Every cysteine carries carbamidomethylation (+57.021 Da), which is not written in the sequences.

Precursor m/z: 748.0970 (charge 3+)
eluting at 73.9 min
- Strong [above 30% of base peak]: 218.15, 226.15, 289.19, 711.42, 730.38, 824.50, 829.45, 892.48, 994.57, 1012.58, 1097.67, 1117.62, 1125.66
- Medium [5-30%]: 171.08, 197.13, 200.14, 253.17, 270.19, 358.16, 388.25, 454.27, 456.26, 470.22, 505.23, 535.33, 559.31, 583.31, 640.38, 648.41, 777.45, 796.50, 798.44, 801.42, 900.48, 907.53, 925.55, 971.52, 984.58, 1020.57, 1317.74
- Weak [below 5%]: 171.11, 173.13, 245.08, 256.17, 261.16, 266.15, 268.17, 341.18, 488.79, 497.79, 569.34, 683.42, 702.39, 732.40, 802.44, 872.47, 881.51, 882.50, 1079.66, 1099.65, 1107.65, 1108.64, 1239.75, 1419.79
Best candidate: IRGEIAALTSLPKDELFVAAK, near certain
Formula: C102H172N26O30
Precursor mass error: -1.8 ppm
Explained intensity: 87%
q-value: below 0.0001
Stretches of unproven order: I1-R2, G3-E4, A20-K21
Peak identities:
mz,ion
171.11,int(VA)
200.14,y(2)-H2O
218.15,y(2)
226.15,int(PK)
245.08,int(DE)
253.17,b(2)-NH3
256.17,int(IAA)
261.16,int(LF)
268.17,y(5)^2+
270.19,b(2)
289.19,y(3)
341.18,int(PKD)
358.16,int(DEL)
388.25,y(4)
454.27,b(9)-H2O^2+
456.26,b(4)
470.22,int(PKDE)
497.79,b(10)-H2O^2+
505.23,int(DELF)
535.33,y(5)
559.31,y(10)^2+
569.34,b(5)
583.31,int(PKDEL)
640.38,b(6)
648.41,y(6)
683.42,a(7)
711.42,b(7)
730.38,int(PKDELF)
777.45,y(7)
796.50,a(8)
824.50,b(8)
892.48,y(8)
907.53,b(9)-H2O
925.55,b(9)
984.58,a(10)
994.57,b(10)-H2O
1012.58,b(10)
1020.57,y(9)
1097.67,a(11)
1107.65,b(11)-H2O
1108.64,b(11)-NH3
1117.62,y(10)
1125.66,b(11)
1317.74,y(12)

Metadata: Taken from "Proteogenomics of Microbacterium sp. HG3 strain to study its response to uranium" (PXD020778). The sample analysed here came from Microbacterium sp. Recorded for this sample: strain: HG3. Digestion of the proteins employed trypsin. The experiment used Q Exactive HF as its mass spectrometer.